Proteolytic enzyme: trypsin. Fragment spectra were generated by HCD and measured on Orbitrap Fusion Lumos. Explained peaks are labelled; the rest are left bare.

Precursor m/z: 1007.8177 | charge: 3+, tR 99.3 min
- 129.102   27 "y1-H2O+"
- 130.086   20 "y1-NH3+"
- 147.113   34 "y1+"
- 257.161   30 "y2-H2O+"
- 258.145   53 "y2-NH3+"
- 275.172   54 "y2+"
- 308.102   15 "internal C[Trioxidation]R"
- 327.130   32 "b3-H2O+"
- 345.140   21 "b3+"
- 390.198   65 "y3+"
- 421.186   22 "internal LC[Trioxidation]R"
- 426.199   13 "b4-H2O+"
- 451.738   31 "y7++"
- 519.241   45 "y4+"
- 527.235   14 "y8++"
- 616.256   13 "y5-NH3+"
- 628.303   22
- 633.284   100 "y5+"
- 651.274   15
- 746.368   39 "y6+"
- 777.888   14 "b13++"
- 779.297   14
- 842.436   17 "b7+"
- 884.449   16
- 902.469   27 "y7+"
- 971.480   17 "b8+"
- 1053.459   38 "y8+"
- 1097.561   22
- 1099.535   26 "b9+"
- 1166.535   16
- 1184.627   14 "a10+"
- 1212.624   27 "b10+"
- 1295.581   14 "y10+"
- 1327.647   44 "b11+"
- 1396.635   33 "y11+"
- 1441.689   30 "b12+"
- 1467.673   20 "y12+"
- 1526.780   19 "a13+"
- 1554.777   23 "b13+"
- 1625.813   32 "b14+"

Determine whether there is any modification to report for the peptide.
Yes, it carries trioxidation on C18.

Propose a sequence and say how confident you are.
ESQVELREQIDNLATELC[Trioxidation]RINEDQK (0.90)

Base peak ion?
It is y5+ at m/z 633.284: the last 5 residues (NEDQK), charge 1+.

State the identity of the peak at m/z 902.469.
m/z 902.469 represents y7+, namely the last 7 residues (RINEDQK), charge 1+.

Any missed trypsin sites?
2 altogether: after R7 and R19.

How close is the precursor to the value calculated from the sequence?
The calculated value is m/z 1007.8192, and the resulting error is -1.5 ppm.